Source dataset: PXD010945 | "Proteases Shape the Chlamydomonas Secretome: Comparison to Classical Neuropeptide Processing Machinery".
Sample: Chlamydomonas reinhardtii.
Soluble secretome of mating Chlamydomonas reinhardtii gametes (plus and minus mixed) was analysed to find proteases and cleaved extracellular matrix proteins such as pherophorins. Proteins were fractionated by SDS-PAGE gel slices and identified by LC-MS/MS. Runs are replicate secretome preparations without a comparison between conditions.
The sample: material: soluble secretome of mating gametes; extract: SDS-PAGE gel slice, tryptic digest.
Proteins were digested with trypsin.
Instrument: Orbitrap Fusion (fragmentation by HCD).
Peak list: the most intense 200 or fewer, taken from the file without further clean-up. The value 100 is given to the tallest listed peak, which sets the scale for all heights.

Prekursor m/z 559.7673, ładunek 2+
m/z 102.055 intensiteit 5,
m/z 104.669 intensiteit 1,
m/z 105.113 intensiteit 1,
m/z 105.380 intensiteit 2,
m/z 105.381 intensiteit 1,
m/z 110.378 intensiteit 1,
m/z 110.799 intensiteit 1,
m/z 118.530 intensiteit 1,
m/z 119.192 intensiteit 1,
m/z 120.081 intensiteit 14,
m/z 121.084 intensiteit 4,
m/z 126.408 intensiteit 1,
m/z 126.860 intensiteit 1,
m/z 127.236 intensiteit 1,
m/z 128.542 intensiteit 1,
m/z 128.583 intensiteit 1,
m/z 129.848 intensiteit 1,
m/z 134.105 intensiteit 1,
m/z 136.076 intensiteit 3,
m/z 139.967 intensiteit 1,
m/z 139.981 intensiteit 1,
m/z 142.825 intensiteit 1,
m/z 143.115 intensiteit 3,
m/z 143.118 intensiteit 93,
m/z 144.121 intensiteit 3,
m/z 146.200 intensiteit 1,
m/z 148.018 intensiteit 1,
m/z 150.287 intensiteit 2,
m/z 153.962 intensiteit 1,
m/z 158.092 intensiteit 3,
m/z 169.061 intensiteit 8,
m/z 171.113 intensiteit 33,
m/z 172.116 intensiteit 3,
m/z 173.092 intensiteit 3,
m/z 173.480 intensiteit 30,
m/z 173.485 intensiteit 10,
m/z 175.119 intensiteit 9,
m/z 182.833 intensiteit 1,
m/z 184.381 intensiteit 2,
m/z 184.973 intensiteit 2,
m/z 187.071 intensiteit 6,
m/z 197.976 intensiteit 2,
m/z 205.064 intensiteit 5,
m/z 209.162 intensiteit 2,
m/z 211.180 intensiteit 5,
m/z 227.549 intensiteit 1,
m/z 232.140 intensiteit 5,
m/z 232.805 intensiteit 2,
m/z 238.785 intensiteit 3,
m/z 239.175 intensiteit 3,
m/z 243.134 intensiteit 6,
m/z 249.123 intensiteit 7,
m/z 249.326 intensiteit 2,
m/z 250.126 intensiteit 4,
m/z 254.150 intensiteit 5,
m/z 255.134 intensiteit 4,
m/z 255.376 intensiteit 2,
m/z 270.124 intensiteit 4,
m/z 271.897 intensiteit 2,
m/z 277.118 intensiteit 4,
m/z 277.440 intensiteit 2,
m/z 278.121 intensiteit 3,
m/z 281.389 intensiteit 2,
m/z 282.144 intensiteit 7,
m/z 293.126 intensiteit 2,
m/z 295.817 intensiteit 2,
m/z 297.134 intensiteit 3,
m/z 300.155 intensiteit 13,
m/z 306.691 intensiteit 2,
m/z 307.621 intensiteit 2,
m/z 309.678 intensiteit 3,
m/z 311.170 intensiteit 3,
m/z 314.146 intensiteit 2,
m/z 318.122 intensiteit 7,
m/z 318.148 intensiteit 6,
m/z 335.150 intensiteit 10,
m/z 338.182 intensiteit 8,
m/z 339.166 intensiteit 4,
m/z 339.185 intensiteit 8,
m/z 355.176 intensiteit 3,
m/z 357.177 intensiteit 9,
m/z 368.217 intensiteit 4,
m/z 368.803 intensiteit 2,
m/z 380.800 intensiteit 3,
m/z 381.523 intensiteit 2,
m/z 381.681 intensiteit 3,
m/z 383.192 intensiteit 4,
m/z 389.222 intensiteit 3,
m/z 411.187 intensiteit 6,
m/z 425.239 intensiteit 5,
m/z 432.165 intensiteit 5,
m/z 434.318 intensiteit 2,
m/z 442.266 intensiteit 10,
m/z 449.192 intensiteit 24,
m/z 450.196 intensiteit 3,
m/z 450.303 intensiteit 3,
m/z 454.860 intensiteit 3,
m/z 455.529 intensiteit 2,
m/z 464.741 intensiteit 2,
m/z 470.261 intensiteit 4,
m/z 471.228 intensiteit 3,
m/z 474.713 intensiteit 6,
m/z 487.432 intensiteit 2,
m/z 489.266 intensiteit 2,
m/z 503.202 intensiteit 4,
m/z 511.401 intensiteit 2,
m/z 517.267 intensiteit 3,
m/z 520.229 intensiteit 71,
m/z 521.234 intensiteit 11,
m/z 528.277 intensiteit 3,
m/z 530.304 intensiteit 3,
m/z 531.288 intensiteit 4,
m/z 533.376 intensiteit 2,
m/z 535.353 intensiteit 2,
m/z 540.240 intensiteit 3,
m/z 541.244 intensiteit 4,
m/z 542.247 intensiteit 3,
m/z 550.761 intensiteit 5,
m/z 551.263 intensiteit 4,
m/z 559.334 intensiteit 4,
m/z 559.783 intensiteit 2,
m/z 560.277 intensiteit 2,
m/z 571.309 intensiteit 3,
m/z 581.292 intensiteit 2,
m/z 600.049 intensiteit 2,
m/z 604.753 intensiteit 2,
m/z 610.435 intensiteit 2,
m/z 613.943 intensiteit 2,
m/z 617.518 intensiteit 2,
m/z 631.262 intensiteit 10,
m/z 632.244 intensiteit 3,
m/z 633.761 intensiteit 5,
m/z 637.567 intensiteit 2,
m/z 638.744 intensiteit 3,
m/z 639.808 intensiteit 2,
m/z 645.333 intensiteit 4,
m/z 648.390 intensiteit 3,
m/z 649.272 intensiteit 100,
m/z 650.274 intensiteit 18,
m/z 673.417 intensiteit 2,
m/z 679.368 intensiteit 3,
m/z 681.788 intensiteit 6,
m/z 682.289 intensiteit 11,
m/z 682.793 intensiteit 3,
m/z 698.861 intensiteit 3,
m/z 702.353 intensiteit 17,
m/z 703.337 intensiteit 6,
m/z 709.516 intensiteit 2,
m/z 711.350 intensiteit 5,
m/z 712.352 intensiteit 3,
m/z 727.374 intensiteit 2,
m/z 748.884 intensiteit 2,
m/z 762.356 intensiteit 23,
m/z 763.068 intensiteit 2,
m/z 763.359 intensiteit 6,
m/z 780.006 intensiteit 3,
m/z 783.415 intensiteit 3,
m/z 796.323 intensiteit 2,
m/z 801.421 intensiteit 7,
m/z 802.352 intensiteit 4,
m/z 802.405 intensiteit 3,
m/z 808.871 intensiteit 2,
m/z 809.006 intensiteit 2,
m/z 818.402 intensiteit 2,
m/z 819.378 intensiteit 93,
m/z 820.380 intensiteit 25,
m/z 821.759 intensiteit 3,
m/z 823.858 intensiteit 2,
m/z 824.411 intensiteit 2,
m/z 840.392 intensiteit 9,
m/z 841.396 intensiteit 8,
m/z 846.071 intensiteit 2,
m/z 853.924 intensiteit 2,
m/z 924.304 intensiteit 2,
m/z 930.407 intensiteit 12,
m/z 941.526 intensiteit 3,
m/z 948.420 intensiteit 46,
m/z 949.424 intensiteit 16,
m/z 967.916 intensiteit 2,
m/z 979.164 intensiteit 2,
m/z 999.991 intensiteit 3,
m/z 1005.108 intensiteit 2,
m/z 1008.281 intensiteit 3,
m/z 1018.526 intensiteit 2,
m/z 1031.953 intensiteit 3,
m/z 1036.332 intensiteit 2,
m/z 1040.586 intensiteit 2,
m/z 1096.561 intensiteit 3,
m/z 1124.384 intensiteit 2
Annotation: 102.055 is E immonium, 143.118 is a2, 144.121 is a2 iso1, 158.092 is y1-NH3, 169.061 is EG-H2O internal, 171.113 is b2, 172.116 is b2 iso1, 175.119 is y1, 187.071 is EG internal, 243.134 is LE internal, 282.144 is b3-H2O, 300.155 is b3, 318.122 is y2-NH3, 335.150 is y2, 339.166 is b4-H2O, 357.177 is b4, 381.681 is y6++, 432.165 is y3-NH3, 442.266 is a5, 449.192 is y3, 450.196 is y3 iso1, 470.261 is b5, 474.713 is y8++, 503.202 is y4-NH3, 520.229 is y4, 521.234 is y4 iso1, 550.761 is precursor-H2O++, 551.263 is precursor-H2O++ iso1, 581.292 is b6-H2O, 631.262 is y5-H2O, 632.244 is y5-NH3, 649.272 is y5, 650.274 is y5 iso1, 762.356 is y6, 763.359 is y6 iso1, 802.352 is y7-NH3, 819.378 is y7, 820.380 is y7 iso1, 930.407 is y8-H2O, 948.420 is y8, 949.424 is y8 iso1
Plausible peptides: {"GLEGLEANC[Carbamidomethyl]R": "99%"}
Formula: C44H75N15O17S; Monoisotopic mass: 1117.5186 Da; Error: +1.3 ppm; Matched intensity: 60%; Protein match: fructose-bisphosphate aldolase (CHLRE_02g093450v5, A8I9H5); Species: Chlamydomonas reinhardtii; Precursor neutral mass: 1117.520 Da